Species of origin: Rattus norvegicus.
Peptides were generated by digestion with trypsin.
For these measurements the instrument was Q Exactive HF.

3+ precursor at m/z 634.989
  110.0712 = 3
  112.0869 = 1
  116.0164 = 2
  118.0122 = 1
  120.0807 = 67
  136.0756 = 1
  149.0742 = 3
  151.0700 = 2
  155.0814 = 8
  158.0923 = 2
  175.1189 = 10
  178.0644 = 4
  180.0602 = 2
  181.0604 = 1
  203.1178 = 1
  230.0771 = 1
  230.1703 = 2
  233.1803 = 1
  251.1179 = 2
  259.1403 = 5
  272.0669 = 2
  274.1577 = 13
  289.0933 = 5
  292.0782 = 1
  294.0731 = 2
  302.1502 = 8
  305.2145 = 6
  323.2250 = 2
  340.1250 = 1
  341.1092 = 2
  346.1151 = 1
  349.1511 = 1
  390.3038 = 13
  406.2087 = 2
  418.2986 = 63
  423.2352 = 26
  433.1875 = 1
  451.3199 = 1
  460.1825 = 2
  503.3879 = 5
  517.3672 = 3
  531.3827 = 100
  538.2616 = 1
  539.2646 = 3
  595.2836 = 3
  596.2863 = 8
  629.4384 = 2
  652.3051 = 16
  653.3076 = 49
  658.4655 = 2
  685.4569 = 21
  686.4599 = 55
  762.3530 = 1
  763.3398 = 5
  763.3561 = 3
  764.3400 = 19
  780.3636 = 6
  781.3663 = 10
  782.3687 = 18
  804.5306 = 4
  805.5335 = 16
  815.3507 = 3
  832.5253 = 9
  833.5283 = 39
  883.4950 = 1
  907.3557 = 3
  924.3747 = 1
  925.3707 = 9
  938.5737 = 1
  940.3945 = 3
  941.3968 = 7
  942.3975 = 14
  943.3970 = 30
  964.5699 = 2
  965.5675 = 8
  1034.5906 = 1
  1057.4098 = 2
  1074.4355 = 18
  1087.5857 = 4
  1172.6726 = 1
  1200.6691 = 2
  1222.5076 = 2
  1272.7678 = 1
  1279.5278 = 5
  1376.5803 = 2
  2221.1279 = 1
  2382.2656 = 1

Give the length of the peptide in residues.
Peptide length = 14 residues.

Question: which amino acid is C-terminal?
Arginine (R)

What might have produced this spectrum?
* [+304.2071]-IIPGFMC[+57.0215]QGGDFTR (99%)

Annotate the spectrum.
175.1189 y1, 423.2352 y3, 538.2616 y4, 595.2836 y5, 652.3051 y6, 780.3636 y7, 940.3945 y8, 418.2986 b1, 531.3827 b2, 685.4569 b4, 832.5253 b5, 158.0923 y1-NH3, 259.1403 y2-NH3, 406.2087 y3-NH3, 203.1178 y3-H2O²⁺, 762.3530 y7-H2O, 763.3398 y7-NH3, 390.3038 a1, 503.3879 a2, 804.5306 a5, 155.0814 int PG, 230.0771 int GGD, 292.0782 int MC[+57.0215], 302.1502 int PGF, 346.1151 int C[+57.0215]QG, 433.1875 int PGFM, 112.0869 Imm-R-NH3, 120.0807 Imm-F, 305.2145 intact tag

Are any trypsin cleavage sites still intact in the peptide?
Missed sites: 0.

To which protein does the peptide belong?
Peptidyl-prolyl cis-trans isomerase A (Ppia, P10111), residues 56 to 69 (other genes whose proteins hold it: 1).

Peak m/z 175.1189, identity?
The ion y1 gives the peak at m/z 175.1189; it corresponds to the last residue (R), charge 1+.

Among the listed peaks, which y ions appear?
y1, y3, y4, y5, y6, y7 and y8.